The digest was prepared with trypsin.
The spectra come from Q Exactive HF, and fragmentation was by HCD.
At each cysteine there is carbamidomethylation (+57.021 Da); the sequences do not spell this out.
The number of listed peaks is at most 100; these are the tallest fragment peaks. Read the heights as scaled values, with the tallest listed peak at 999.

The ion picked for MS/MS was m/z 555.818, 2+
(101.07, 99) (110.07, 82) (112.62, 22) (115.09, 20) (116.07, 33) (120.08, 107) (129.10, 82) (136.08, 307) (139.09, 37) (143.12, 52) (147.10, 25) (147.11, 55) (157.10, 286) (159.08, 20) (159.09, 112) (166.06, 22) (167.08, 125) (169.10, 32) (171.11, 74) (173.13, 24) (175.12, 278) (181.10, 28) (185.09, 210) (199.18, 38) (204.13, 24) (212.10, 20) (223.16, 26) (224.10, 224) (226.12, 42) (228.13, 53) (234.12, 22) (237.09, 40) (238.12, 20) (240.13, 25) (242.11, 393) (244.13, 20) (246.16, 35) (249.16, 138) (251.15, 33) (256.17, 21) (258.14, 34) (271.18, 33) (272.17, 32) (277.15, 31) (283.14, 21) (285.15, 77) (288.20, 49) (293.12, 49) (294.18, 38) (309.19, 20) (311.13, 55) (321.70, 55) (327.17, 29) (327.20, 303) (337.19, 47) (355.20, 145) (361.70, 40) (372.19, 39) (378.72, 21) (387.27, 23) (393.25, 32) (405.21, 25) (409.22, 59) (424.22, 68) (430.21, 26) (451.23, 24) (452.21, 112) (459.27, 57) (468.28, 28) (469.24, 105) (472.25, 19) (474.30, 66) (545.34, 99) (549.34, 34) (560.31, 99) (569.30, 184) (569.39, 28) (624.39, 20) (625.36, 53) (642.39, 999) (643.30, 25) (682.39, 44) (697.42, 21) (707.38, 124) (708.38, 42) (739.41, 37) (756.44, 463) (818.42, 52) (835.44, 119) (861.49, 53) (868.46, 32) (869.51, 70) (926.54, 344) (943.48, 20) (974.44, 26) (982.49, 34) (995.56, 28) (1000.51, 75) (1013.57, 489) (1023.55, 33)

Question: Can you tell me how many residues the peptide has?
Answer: Residue count: 11.

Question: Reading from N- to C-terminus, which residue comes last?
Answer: That is arginine (R).

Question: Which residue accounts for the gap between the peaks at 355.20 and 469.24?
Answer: A difference of 114.04 is observed; it matches asparagine (N), residue mass 114.04.

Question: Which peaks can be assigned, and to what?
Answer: 143.12 = internal GL-CO, 157.10 = a2, 159.08 = internal AS, 167.08 = b2-H2O, 169.10 = internal PA, 171.11 = internal GL, 175.12 = y1, 185.09 = b2, 212.10 = internal NP, 224.10 = b3-H2O, 228.13 = internal LN, 240.13 = internal SGL-H2O, 242.11 = b3, 258.14 = internal SGL, 271.18 = y2-NH3, 283.14 = internal NPA, 285.15 = internal GLN, 288.20 = y2, 321.70 = y6++, 327.20 = a4, 337.19 = b4-H2O, 355.20 = b4, 372.19 = internal SGLN, 378.72 = y7++, 387.27 = y3, 451.23 = b5-H2O, 452.21 = b5-NH3, 468.28 = internal PASVI, 469.24 = b5, 474.30 = y4, 545.34 = y5, 624.39 = y6-H2O, 625.36 = y6-NH3, 642.39 = y6, 739.41 = y7-NH3, 756.44 = y7, 869.51 = y8, 926.54 = y9, 995.56 = y10-H2O, 1013.57 = y10

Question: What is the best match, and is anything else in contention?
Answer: PSGLNPASVIR (confidence 99%)

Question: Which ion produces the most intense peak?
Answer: At m/z 642.39: y6, corresponding to the last 6 residues (PASVIR), charge 1+.